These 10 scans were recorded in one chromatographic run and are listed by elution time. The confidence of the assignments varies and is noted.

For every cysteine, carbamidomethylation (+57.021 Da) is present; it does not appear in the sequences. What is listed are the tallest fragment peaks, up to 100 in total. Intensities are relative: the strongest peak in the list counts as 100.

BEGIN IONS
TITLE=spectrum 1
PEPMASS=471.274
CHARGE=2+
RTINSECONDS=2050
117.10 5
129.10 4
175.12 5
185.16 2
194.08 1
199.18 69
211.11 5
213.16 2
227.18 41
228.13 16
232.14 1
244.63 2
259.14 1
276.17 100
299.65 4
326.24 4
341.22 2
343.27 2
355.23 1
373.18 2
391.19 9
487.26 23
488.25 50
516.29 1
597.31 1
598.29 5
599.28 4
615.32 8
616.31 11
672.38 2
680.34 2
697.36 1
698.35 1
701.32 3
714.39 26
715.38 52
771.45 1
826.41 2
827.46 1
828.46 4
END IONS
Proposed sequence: LIVQPN(deam)TR - firm
Calculated monoisotopic mass: 940.5342 Da | Bonds covered: 7 of 7 | Protein: Dipeptidyl peptidase 3 (DPP3, Q9NY33)
Matched peaks: {"276.17": "y2", "199.18": "a2", "715.38": "y6", "488.25": "y4", "227.18": "b2", "228.13": "VQ internal", "616.31": "y5", "391.19": "y3", "598.29": "y5-H2O", "175.12": "y1", "326.24": "b3", "599.28": "y5-NH3", "828.46": "y7", "299.65": "y5-H2O 2+", "185.16": "IV-CO internal", "213.16": "IV internal", "244.63": "y4 2+", "341.22": "IVQ internal", "373.18": "y3-H2O", "259.14": "y2-NH3", "697.36": "y6-H2O"}

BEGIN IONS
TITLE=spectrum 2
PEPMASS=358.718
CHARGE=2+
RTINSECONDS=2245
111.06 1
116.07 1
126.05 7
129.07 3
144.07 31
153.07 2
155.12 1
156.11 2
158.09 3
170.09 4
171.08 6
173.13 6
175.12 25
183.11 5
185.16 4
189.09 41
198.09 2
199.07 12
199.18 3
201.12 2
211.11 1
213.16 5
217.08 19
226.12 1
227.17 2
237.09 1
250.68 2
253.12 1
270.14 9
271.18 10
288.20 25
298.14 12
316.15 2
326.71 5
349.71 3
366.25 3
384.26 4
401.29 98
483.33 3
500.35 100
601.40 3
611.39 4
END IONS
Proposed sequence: DTVLLR - fair; else DTVILR - speculative
These differ only by I and L, which have the same mass.
Matched peaks, assuming the first: {"500.35": "y4", "401.29": "y3", "189.09": "a2", "175.12": "y1", "288.20": "y2", "217.08": "b2", "199.07": "b2-H2O", "298.14": "b3-H2O", "271.18": "y2-NH3", "173.13": "TV-CO internal", "183.11": "TV-H2O internal", "213.16": "VL internal", "185.16": "VL-CO internal", "384.26": "y3-NH3", "199.18": "LL-CO internal", "483.33": "y4-NH3", "349.71": "precursor-H2O 2+", "601.40": "y5", "158.09": "y1-NH3", "227.17": "LL internal", "316.15": "b3", "201.12": "TV internal", "250.68": "y4 2+"}

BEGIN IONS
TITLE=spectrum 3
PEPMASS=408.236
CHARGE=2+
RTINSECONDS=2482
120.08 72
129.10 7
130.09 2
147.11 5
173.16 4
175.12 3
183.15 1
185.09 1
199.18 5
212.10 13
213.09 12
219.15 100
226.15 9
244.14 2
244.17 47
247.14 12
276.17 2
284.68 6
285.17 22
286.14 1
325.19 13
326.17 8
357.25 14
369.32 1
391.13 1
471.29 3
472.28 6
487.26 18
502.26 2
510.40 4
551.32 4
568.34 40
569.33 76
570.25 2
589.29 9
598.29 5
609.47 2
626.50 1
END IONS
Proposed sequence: FVPN(deam)LPK - firm
Calculated monoisotopic mass: 814.4589 Da | Bonds covered: 5 of 6 | Protein: Dipeptidyl peptidase 3 (DPP3, Q9NY33)
Matched peaks: {"219.15": "a2", "569.33": "y5", "120.08": "imm. F", "244.17": "y2", "285.17": "y5 2+", "357.25": "y3", "247.14": "b2", "213.09": "PN(deam) internal", "226.15": "y2-H2O", "129.10": "y1-H2O", "472.28": "y4", "147.11": "y1", "130.09": "y1-NH3", "185.09": "PN(deam)-CO internal"}

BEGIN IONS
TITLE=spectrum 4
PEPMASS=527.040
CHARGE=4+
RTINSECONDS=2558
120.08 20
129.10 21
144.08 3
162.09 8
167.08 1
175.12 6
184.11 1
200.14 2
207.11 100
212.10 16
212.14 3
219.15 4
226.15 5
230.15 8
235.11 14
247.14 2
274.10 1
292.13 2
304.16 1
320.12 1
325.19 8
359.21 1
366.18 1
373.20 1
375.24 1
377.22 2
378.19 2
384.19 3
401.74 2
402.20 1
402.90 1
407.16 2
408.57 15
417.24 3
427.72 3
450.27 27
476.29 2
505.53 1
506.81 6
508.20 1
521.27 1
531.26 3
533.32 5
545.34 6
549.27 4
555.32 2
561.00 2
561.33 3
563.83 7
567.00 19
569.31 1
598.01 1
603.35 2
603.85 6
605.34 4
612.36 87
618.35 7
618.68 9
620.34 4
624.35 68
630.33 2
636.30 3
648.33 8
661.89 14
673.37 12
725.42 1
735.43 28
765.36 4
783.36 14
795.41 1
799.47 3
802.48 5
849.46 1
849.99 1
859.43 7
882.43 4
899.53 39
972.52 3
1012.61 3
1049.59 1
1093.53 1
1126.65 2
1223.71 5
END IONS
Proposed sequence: SFGDTKFVPNLPKEKLER - firm
Calculated monoisotopic mass: 2104.1317 Da | Bonds covered: 16 of 17 | Protein: Dipeptidyl peptidase 3 (DPP3, Q9NY33)
Matched peaks: {"207.11": "a2", "612.36": "y10 2+", "624.35": "y16 3+", "899.53": "y7", "735.43": "y12 2+", "450.27": "y7 2+", "120.08": "imm. F", "567.00": "y14 3+", "212.10": "PN internal", "408.57": "y10 3+", "661.89": "y11 2+", "783.36": "b7", "235.11": "b2", "673.37": "y17 3+", "325.19": "PNL internal", "230.15": "TK internal", "563.83": "y9 2+", "175.12": "y1", "603.85": "y10-NH3 2+", "506.81": "y8 2+", "545.34": "y4", "1223.71": "y10", "802.48": "y6", "533.32": "y13 3+", "226.15": "PK internal", "882.43": "b8", "219.15": "FV-CO internal", "765.36": "b7-H2O", "605.34": "y15 3+", "799.47": "y13 2+", "212.14": "TK-H2O internal", "1012.61": "y8", "417.24": "y3", "636.30": "b6", "1126.65": "y9", "555.32": "y9-NH3 2+", "292.13": "b3", "401.74": "y6 2+", "407.16": "b4", "476.29": "TKFV internal", "603.35": "y10-H2O 2+", "377.22": "TKF internal", "247.14": "FV internal", "508.20": "b5", "304.16": "y2", "274.10": "GDT internal", "402.20": "GDTK internal", "184.11": "PN-CO internal", "725.42": "PKEKLE internal", "359.21": "TKF-H2O internal", "1093.53": "b10", "375.24": "KFV internal", "320.12": "FGD internal", "849.99": "y14 2+"}

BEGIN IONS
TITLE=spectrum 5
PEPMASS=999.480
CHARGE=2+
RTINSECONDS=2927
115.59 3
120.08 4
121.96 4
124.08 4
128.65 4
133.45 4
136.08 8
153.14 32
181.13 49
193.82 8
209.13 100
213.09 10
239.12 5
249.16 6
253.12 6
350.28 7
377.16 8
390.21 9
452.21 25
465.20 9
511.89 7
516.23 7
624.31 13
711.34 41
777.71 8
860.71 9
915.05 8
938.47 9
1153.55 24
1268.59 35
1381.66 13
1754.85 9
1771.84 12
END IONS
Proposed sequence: (ac)-LAQDFLDSQNLSAYNTR - firm
Calculated monoisotopic mass: 1996.9490 Da | Bonds covered: 8 of 16 | Protein: Dipeptidyl peptidase 3 (DPP3, Q9NY33)
Matched peaks: {"209.13": "b2-H2O", "711.34": "y6", "1268.59": "y11", "452.21": "b4-H2O", "1153.55": "y10", "1381.66": "y12", "624.31": "y5", "1771.84": "y15", "938.47": "y8", "390.21": "y3", "136.08": "imm. Y", "120.08": "imm. F"}

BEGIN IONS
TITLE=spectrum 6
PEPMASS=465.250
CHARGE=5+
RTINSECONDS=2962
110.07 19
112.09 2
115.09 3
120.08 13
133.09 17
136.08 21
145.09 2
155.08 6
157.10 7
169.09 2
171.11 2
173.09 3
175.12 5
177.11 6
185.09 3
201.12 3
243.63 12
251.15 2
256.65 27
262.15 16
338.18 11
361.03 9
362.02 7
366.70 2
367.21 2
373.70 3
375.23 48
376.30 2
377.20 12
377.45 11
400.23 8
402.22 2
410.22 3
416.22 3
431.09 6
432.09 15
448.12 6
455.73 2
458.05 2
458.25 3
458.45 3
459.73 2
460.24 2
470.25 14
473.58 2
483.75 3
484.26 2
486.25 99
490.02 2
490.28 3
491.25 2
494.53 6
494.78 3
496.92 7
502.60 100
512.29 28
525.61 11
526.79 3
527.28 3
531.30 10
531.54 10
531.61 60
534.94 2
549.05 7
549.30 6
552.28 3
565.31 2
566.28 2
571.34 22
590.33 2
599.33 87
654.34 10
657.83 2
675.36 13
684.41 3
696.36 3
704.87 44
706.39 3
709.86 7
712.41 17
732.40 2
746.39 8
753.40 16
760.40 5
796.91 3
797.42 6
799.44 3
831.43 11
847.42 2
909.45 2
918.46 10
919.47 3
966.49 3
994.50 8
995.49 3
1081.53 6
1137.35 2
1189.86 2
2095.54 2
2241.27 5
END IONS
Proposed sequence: EAFRLLSPTERLYAYHLSR - good
Calculated monoisotopic mass: 2321.2280 Da | Bonds covered: 11 of 18 | Protein: Dipeptidyl peptidase 3 (DPP3, Q9NY33)
Matched peaks: {"502.60": "y12 3+", "486.25": "b4-H2O", "599.33": "b5-H2O", "531.61": "y13 3+", "375.23": "y3", "704.87": "y11 2+", "512.29": "y4", "256.65": "y4 2+", "136.08": "imm. Y", "110.07": "imm. H", "712.41": "b6-H2O", "753.40": "y12 2+", "262.15": "y2", "470.25": "y11 3+", "675.36": "y5", "120.08": "imm. F", "243.63": "b4-H2O 2+", "338.18": "y5 2+", "654.34": "y10 2+", "400.23": "b7-H2O 2+", "746.39": "y6", "157.10": "SP-CO internal", "797.42": "y13 2+ iso1", "175.12": "y1", "760.40": "PTERLY internal", "796.91": "y13 2+", "373.70": "y6 2+", "696.36": "y11-NH3 2+", "185.09": "SP internal", "173.09": "a2", "799.44": "b7-H2O", "201.12": "LS internal", "112.09": "imm. R-NH3", "909.45": "y7", "251.15": "HL internal"}

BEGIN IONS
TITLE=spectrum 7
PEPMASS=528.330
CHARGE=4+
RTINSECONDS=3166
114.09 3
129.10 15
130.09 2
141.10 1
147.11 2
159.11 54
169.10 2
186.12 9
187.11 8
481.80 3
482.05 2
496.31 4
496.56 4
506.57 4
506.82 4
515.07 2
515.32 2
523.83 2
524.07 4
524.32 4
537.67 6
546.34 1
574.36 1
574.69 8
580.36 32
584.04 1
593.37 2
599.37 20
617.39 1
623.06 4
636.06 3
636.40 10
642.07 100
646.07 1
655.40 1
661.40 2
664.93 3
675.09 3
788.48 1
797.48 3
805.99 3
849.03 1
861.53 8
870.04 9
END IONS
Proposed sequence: SVGKPALERFLRRLQVLK - good
Calculated monoisotopic mass: 2109.2899 Da | Bonds covered: 6 of 17 | Protein: Dipeptidyl peptidase 3 (DPP3, Q9NY33)
Matched peaks: {"642.07": "y16 3+", "159.11": "a2", "580.36": "y14 3+", "129.10": "y1-H2O", "870.04": "y14 2+", "186.12": "GK internal", "861.53": "y14-NH3 2+", "187.11": "b2", "506.57": "y17 4+", "524.07": "precursor-NH3 4+", "506.82": "y17 4+ iso1", "623.06": "y15 3+", "524.32": "precursor-NH3 4+ iso1", "481.80": "y16 4+", "675.09": "y17 3+", "664.93": "y10 2+", "482.05": "y16 4+ iso1", "523.83": "precursor-H2O 4+", "147.11": "y1", "130.09": "y1-NH3", "169.10": "b2-H2O", "655.40": "b17 3+"}

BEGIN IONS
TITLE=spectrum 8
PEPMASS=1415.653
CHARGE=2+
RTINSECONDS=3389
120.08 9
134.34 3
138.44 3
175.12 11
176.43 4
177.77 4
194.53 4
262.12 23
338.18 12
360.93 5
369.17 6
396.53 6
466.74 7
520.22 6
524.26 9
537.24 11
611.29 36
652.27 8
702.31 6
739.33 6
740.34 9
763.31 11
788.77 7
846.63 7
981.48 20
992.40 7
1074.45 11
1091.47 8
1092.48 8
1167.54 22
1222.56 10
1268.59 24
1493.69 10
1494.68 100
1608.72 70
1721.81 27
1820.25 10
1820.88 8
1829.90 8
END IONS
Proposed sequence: GAFNFDQETVINPETGEQIQ(deam)SWYR - good; else GAFNFDQETVINPETGEQ(deam)IQSWYR - speculative
The site of the modification is ambiguous.
Calculated monoisotopic mass: 2829.2882 Da | Bonds covered: 14 of 23 | Protein: Dipeptidyl peptidase 3 (DPP3, Q9NY33)
Matched peaks, assuming the first: {"1494.68": "y12", "1608.72": "y13", "611.29": "y4", "1721.81": "y14", "1268.59": "y10", "262.12": "FN internal", "1167.54": "y9", "981.48": "y7", "338.18": "y2", "763.31": "b7-NH3", "537.24": "b5", "175.12": "y1", "1222.56": "b11", "740.34": "y5", "120.08": "imm. F", "524.26": "y3", "1092.48": "b10-NH3", "1820.88": "y15", "652.27": "b6", "1091.47": "b10-H2O", "992.40": "b9-H2O", "739.33": "y12-NH3 2+", "520.22": "b5-NH3"}

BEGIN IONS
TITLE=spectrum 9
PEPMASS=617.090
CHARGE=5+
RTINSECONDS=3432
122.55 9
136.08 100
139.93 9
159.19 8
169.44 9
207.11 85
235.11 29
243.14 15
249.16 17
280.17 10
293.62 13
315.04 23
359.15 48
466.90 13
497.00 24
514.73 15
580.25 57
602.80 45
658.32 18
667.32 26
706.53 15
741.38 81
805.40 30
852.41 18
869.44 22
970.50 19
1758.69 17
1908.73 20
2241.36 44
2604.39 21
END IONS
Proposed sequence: AYAANSHQGQMLAQ(deam)YIESFTQGSIEAHK - tentative; else AYAANSHQGQMLAQYIESFTQGSIEAHK at M+1 - speculative
The 1 Da shift has two readings: isotope or deamidation.
Protein: Dipeptidyl peptidase 3 (DPP3, Q9NY33)
Matched peaks, assuming the first: {"136.08": "imm. Y", "207.11": "a2", "741.38": "y7", "580.25": "b11 2+", "602.80": "y11 2+", "805.40": "y14 2+", "235.11": "b2", "667.32": "y12 2+", "869.44": "y8", "970.50": "y9", "852.41": "y8-NH3", "658.32": "y12-H2O 2+", "514.73": "b10 2+"}

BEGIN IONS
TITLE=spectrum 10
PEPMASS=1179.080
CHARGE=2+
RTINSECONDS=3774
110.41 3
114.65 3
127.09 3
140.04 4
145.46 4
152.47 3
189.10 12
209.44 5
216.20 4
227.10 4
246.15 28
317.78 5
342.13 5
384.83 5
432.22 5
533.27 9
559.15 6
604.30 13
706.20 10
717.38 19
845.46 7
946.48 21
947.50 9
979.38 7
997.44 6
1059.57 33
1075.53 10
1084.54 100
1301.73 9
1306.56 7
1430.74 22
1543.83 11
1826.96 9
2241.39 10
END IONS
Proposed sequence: (ac)-FPEDGPELEEILTQLATADAR - firm
Calculated monoisotopic mass: 2356.1434 Da | Bonds covered: 13 of 20 | Protein: Dipeptidyl peptidase 3 (DPP3, Q9NY33)
Matched peaks: {"1084.54": "y20 2+", "1059.57": "y10", "246.15": "y2", "1430.74": "y13", "946.48": "y9", "717.38": "y7", "604.30": "y6", "1543.83": "y14", "1075.53": "y20-H2O 2+", "1301.73": "y12", "533.27": "y5", "1826.96": "y17", "845.46": "y8", "432.22": "y4", "342.13": "PED internal", "227.10": "PE internal"}

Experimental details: This sample is of Homo sapiens origin. Digestion: trypsin. Fragmentation method: HCD.